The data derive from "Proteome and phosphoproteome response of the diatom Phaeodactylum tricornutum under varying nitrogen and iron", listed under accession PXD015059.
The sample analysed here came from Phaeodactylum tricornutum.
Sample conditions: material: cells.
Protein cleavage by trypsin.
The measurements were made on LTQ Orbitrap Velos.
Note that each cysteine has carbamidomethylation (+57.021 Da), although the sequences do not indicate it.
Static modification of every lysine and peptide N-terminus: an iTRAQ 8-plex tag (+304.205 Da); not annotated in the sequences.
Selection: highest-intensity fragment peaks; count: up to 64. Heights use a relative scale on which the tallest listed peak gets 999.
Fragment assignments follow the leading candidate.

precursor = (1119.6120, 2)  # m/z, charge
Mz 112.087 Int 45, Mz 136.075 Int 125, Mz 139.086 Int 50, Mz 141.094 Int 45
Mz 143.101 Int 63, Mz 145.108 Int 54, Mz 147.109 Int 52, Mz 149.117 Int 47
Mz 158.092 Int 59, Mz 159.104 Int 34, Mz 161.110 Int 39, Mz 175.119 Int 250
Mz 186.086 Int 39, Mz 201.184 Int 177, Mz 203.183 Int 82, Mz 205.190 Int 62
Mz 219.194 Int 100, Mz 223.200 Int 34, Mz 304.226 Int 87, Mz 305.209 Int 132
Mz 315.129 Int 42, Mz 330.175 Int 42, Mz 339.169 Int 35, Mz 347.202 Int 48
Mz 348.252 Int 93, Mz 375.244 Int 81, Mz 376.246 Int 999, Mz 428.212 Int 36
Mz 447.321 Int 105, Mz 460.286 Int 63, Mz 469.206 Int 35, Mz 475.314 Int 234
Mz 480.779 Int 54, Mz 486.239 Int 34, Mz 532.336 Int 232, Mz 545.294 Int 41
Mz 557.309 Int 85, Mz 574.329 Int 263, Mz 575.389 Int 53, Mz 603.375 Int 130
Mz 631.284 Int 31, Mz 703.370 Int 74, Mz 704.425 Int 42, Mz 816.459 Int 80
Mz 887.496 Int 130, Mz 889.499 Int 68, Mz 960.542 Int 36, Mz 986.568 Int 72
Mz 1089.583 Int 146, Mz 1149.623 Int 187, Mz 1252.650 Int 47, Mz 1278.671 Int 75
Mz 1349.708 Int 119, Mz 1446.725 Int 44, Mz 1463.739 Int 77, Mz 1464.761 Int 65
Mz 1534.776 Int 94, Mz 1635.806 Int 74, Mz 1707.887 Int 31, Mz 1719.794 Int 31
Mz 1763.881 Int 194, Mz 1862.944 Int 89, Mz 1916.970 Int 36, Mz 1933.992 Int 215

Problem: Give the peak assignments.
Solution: 175.12: y1 +R; 347.20: y3 +AT; 460.29: y4 +L; 574.33: y5 +N; 703.37: y6 +E; 816.46: y7 +I; 887.50: y8 +A; 986.57: y9 +V; 1149.62: y10 +Y; 1278.67: y11 +E; 1349.71: y12 +A; 1463.74: y13 +N; 1534.78: y14 +A; 1635.81: y15 +T; 1763.88: y17 +GA; 1862.94: y18 +V; 376.25: b1 +A; 475.31: b2 +V; 532.34: b3 +G; 603.38: b4 +A; 704.43: b5 +T; 889.50: b7 +AN; 960.54: b8 +A; 1089.58: b9 +E; 1252.65: b10 +Y; 158.09: y1-NH3; 330.18: y3-NH3; 557.31: y5-NH3; 1446.73: y13-NH3; 348.25: a1; 447.32: a2; 186.09: internal AN; 315.13: internal NAE; 428.21: internal AIEN; 112.09: immonium R-NH3; 136.08: immonium Y; 305.21: tag ion

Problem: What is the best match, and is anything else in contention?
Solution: {"AVGATANAEYVAIENLATR": "high"}

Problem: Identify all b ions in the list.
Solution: b1, b2, b3, b4, b5, b7, b8, b9 and b10.

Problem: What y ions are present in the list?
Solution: y1, y3, y4, y5, y6, y7, y8, y9, y10, y11, y12, y13, y14, y15, y17 and y18.

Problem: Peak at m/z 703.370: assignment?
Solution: m/z 703.370 is identified as y6, representing the last 6 residues (ENLATR), charge 1+.